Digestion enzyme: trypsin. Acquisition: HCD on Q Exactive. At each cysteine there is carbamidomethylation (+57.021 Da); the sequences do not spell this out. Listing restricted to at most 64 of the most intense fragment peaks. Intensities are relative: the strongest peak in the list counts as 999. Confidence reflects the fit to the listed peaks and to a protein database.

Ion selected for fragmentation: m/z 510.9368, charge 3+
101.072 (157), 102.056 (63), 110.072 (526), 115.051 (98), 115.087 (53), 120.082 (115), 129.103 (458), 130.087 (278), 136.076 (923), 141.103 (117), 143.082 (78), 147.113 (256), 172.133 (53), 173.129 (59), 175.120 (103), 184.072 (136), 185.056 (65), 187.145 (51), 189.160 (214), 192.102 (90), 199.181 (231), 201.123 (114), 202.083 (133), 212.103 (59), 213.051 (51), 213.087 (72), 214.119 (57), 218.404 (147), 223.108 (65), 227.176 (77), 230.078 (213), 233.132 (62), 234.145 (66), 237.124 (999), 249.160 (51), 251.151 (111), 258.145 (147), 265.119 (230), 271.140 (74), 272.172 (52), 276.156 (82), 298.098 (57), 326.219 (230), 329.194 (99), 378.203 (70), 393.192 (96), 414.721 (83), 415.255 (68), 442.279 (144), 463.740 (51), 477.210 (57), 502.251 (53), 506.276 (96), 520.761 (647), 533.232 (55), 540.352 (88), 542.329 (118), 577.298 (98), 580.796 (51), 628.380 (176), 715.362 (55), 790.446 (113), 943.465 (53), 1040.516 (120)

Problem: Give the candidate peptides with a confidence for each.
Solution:
* TYLLPDNHK[GG]TSK (firm, 99%)

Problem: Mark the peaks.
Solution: 110.072 is Imm-H | 129.103 is y_1-H2O | 130.087 is y_1-NH3 | 136.076 is Imm-Y | 147.113 is y_1 | 199.181 is internal-LL-CO | 202.083 is internal-DN-CO | 213.087 is internal-PD | 227.176 is internal-LL | 230.078 is internal-DN | 234.145 is y_2 | 237.124 is a_2 | 265.119 is b_2 | 378.203 is b_3 | 414.721 is y_6^2 | 520.761 is y_8^2 | 577.298 is y_9^2 | 943.465 is y_7 | 1040.516 is y_8

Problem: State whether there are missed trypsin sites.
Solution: None.

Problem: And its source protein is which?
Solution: Phosphatidylinositol 4-phosphate 3-kinase C2 domain-containing subunit alpha (PIK3C2A, O00443), residues 1598 to 1609.

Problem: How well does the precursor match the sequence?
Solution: Calculation gives m/z 510.9352, hence an error of +3.1 ppm.